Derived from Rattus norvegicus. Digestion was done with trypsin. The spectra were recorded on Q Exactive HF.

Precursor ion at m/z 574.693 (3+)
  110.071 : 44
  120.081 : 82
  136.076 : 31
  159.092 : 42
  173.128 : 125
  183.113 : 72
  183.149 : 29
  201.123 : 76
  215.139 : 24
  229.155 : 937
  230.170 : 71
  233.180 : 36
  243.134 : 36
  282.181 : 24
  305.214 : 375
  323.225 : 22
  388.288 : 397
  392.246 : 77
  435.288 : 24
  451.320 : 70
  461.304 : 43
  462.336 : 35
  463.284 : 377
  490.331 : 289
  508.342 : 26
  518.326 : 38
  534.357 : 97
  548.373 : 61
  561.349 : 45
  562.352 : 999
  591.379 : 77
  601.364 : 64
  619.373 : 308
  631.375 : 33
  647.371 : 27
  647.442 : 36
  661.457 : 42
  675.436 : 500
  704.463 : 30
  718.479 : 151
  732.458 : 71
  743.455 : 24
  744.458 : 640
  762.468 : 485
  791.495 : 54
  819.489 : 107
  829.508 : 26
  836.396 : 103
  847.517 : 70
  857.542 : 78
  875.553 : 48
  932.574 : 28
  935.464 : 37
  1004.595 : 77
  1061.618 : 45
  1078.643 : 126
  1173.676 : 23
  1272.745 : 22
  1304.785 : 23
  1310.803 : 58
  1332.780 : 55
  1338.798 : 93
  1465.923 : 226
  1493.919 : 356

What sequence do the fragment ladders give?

The neutral mass is 1721.057 Da for the 3+ precursor at m/z 574.693.

y-ion ladder, read starting at the C-terminus, from H2O plus a proton (19.018):
y2 229.155: +210.137 = a gap (could be L/I + P, in either order)
y3 661.457: +432.302 = K(+304.21)
y4 718.479: +57.022 = G
y5 847.517: +129.038 = E
MH+ minus the last y ion: 874.55 = a gap, not read here

b ladder, read from the N-terminal end, beginning with a proton (1.007):
b1 392.246: +391.239 = S with the terminal +304.21
b2 463.284: +71.038 = A
b3 562.352: +99.068 = V
b4 675.436: +113.084 = L/I
b5 762.468: +87.032 = S
b6 875.553: +113.085 = L/I
b7 1004.595: +129.042 = E
b8 1061.618: +57.023 = G
b9 1493.919: +432.301 = K(+304.21)
From the last b ion up to MH+ less water: 210.13 = a gap (could be L/I + P, in either order)

Reading, N- to C-terminus: [+304.2071]-SAVLSLEGK[+304.2071][gap 210.137] (unresolved stretches are given as masses). I and L are not distinguished.

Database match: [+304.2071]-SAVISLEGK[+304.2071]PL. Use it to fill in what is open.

The gap of 210.137 is PL, calculated 210.137.
Whole peptide: calculated 1721.058 Da, measured 1721.057.

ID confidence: confident, 99%
Peak labels:
  562.352 b3
  229.155 y2
  744.458 b5-H2O
  675.436 b4
  762.468 b5
  463.284 b2
  305.214 tag ion
  1493.919 b9
  619.373 EGK[+304.2071] internal
  490.331 GK[+304.2071] internal
  1465.923 a9
  718.479 y4
  173.128 IS-CO internal
  534.357 a3
  857.542 b6-H2O
  392.246 b1
  1004.595 b7
  201.123 IS internal
  183.113 IS-H2O internal
  732.458 LEGK[+304.2071] internal
  847.517 y5
  601.364 EGK[+304.2071]-H2O internal
  875.553 b6
  1061.618 b8
  661.457 y3
  243.134 LE internal
  647.442 a4
  462.336 GK[+304.2071]-CO internal
  829.508 y5-H2O
  215.139 LE-CO internal
  435.288 a2